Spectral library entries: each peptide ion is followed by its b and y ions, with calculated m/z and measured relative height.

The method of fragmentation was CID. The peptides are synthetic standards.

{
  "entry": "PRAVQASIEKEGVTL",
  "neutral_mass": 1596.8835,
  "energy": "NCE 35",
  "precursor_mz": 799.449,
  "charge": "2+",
  "Mz": [254.161,325.198,355.701,388.213,389.239,424.267,444.755,476.764,488.271,518.282,523.790,540.812,552.325,587.819,605.333,623.362,633.844,646.377,683.378,710.394,733.902,750.923,775.420,823.478,888.504,952.521,975.536,1046.573,1080.616,1174.631,1209.659,1266.680,1344.737,1365.749],
  "rel": [4,3,1,1,2,14,1,1,2,5,1,6,26,6,57,28,27,19,100,23,66,6,13,59,4,97,7,5,45,2,12,1,3,4],
  "annotation": ["b_2+","b_3+","b_7++","y_7++","y_4+","b_4+","y_8++","b_9++","y_9++","y_5+","y_10++","b_10++","b_5+","y_11++","b_11++","b_6+","b_12++","y_6+","b_13++","b_7+","b_14++","y_14++","y_7+","b_8+","y_8+","b_9+","y_9+","y_10+","b_10+","y_11+","b_11+","b_12+","y_13+","b_13+"]
}

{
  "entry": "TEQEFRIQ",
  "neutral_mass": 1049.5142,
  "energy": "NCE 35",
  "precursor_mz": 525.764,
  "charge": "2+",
  "Mz": [231.098,260.160,359.156,396.188,410.719,416.262,452.730,475.241,488.199,563.330,635.267,692.373,791.368,820.431,904.452],
  "rel": [43,26,14,3,99,47,5,5,28,58,14,59,37,100,38],
  "annotation": ["b_2+","y_2+","b_3+","b_6++","y_6++","y_3+","b_7++","y_7++","b_4+","y_4+","b_5+","y_5+","b_6+","y_6+","b_7+"]
}

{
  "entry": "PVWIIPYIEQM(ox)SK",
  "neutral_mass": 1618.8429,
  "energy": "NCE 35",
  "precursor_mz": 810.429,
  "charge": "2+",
  "Mz": [383.208,496.292,509.239,609.376,638.281,712.368,751.365,869.492,914.429,982.576,1011.482,1111.619,1124.566,1237.650,1239.677,1423.729],
  "rel": [10,30,2,46,4,9,5,3,2,3,100,2,19,6,1,5],
  "annotation": ["b_3+","b_4+","y_4+","b_5+","y_5+","y_11++","y_6+","b_7+","y_7+","b_8+","y_8+","b_9+","y_9+","y_10+","b_10+","y_11+"]
}

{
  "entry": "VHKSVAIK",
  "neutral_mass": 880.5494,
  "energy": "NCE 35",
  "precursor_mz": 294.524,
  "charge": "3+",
  "Mz": [147.113,166.121,183.118,215.655,226.634,237.135,259.171,260.197,276.169,311.687,323.218,331.234,365.230,368.229,391.748,430.302,452.262,517.334],
  "rel": [14,5,4,4,6,17,3,8,15,2,14,42,15,12,100,5,2,4],
  "annotation": ["y_1+","y_3++","b_3++","y_4++","b_4++","b_2+","y_5++","y_2+","b_5++","b_6++","y_6++","y_3+","b_3+","b_7++","y_7++","y_4+","b_4+","y_5+"]
}

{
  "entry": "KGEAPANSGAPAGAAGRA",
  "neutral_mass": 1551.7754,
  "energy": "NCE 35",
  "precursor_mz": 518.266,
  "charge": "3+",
  "Mz": [303.178,335.685,371.204,374.215,378.188,386.203,406.698,442.217,443.230,445.252,490.743,502.273,526.262,554.293,573.310,590.291,625.810,654.321,668.336,670.363,712.847,732.371,812.390,883.427,885.454],
  "rel": [13,100,3,7,1,4,4,28,15,5,4,21,6,7,5,10,15,2,1,31,4,6,5,36,3],
  "annotation": ["y_3+","y_8++","y_9++","y_4+","b_8++","b_4+","b_9++","b_10++","y_11++","y_5+","b_11++","y_6+","b_12++","b_6+","y_7+","b_14++","b_15++","b_16++","b_7+","y_8+","y_17++","b_17++","b_9+","b_10+","y_11+"]
}

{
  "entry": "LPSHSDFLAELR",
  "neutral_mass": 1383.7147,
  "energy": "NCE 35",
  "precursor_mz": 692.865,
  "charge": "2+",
  "Mz": [211.144,288.203,298.176,417.246,432.235,435.235,449.227,488.283,522.267,544.280,549.267,587.796,601.367,605.809,636.323,637.294,748.435,784.362,863.462,897.446,950.494,968.484,1087.553,1097.526,1174.585,1210.610,1271.638],
  "rel": [2,32,3,8,2,8,1,12,6,65,3,52,11,1,100,19,31,5,25,8,67,5,15,26,30,5,1],
  "annotation": ["b_2+","y_2+","b_3+","y_3+","y_7++","b_4+","b_8++","y_4+","b_5+","y_9++","b_10++","y_10++","y_5+","b_11++","y_11++","b_6+","y_6+","b_7+","y_7+","b_8+","y_8+","b_9+","y_9+","b_10+","y_10+","b_11+","y_11+"]
}

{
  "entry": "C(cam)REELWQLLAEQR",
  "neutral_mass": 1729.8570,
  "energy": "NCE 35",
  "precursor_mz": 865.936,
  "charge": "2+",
  "Mz": [303.178,317.139,429.246,432.220,446.182,503.257,558.269,575.224,614.811,616.341,643.349,650.329,688.308,729.425,785.920,857.484,874.388,1002.446,1043.563,1115.530,1156.647,1228.614,1285.690,1299.651,1414.733,1428.694,1556.753],
  "rel": [21,3,3,2,4,9,4,14,3,9,2,1,7,12,6,100,4,9,23,12,29,15,10,9,12,45,9],
  "annotation": ["y_2+","b_2+","y_7++","y_3+","b_3+","y_4+","b_8++","b_4+","b_9++","y_5+","y_10++","b_10++","b_5+","y_6+","y_12++","y_7+","b_6+","b_7+","y_8+","b_8+","y_9+","b_9+","y_10+","b_10+","y_11+","b_11+","b_12+"]
}

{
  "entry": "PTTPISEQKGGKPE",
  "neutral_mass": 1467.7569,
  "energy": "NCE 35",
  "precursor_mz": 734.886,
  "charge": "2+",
  "Mz": [245.113,300.155,373.208,397.208,430.230,480.243,487.251,510.292,536.785,548.785,585.312,597.324,612.833,615.346,635.836,661.359,686.359,726.367,743.405,854.425,872.447,959.479,982.520,1039.542,1072.563,1096.563,1169.616,1224.658,1270.664,1371.711],
  "rel": [43,7,7,2,3,2,20,10,3,2,76,3,70,18,90,12,46,43,7,9,8,38,21,4,11,11,100,91,4,1],
  "annotation": ["y_2+","b_3+","y_3+","b_4+","y_4+","y_9++","y_5+","b_5+","y_10++","b_11++","y_11++","b_6+","b_12++","y_6+","y_12++","b_13++","y_13++","b_7+","y_7+","b_8+","y_8+","y_9+","b_9+","b_10+","y_10+","b_11+","y_11+","b_12+","y_12+","y_13+"]
}

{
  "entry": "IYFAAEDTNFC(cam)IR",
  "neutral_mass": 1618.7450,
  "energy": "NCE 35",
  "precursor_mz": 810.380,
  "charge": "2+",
  "Mz": [277.155,288.203,424.223,448.234,495.260,563.253,566.297,595.302,598.772,672.306,695.340,709.345,753.838,911.415,925.420,1025.457,1054.462,1125.499,1172.526,1196.536,1332.557,1343.605,1445.641],
  "rel": [12,8,23,55,18,5,27,46,2,88,36,36,11,22,84,23,100,83,38,46,11,28,22],
  "annotation": ["b_2+","y_2+","b_3+","y_3+","b_4+","y_9++","b_5+","y_4+","y_10++","y_11++","b_6+","y_5+","y_12++","b_8+","y_7+","b_9+","y_8+","y_9+","b_10+","y_10+","b_11+","y_11+","b_12+"]
}